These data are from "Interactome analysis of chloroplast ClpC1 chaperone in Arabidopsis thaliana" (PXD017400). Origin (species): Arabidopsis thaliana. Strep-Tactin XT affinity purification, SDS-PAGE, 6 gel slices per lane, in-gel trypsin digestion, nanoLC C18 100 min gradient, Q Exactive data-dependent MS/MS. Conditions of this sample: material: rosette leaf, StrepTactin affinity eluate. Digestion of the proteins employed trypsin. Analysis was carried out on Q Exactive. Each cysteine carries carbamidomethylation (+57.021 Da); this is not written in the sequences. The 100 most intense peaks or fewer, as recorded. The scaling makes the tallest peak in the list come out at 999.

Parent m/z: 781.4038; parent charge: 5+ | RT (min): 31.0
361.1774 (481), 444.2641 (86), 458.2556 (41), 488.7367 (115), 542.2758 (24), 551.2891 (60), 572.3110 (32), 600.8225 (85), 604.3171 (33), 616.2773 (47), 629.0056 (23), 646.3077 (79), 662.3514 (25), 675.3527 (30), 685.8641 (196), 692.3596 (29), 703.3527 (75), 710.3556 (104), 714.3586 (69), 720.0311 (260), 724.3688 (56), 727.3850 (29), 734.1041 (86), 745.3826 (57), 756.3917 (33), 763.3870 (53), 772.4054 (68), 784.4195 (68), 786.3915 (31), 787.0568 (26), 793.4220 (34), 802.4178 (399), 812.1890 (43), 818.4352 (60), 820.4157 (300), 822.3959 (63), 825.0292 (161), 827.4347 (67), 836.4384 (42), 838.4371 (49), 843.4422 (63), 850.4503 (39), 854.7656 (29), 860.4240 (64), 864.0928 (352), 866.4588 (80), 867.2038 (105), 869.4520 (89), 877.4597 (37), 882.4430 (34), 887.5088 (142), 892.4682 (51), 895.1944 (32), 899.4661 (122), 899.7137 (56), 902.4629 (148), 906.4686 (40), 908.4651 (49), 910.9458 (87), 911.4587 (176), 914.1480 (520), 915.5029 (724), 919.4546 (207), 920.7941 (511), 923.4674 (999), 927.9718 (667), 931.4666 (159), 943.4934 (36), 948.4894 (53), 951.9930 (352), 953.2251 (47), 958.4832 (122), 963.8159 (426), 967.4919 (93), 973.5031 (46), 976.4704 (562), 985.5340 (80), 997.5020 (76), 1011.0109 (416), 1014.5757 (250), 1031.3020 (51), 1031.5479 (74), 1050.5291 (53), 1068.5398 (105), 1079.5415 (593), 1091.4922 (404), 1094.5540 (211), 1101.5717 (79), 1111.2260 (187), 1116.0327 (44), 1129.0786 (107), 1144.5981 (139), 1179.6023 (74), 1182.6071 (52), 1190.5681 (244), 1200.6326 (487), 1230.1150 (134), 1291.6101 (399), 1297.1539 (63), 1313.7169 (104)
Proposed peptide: VINDRFGIVEGLMTTVHSITATQKTVDGPSMKDWR, 0.99
PTMs: none; Elemental formula: C170H276N48O53S2; Share of listed intensity explained: 54%; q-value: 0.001; Residues the ladder does not order: V1-G7, A21-Q23, S30-M31, K32-R35
Annotated peaks:
b8^2	458.2556
y8^2	488.7367
b10^2	572.3110
b11^2	600.8225
y4	604.3171
y11^2	646.3077
y12^2	710.3556
b13-NH3^2	714.3586
y19^3	720.0311
b6-H2O	727.3850
b7-H2O	784.4195
b7	802.4178
y22^3	820.4157
y6	822.3959
y15^2	860.4240
y23^3	864.0928
a8	887.5088
y16^2	910.9458
b8	915.5029
y7	919.4546
y25^3	920.7941
y17-H2O^2	958.4832
y26^3	963.8159
y17^2	967.4919
y8	976.4704
y18^2	1011.0109
b9	1014.5757
y19^2	1079.5415
y9	1091.4922
y20^2	1129.0786
y21^2	1179.6023
b11-H2O	1182.6071
y10	1190.5681
b11	1200.6326
y22^2	1230.1150
y11	1291.6101
b12	1313.7169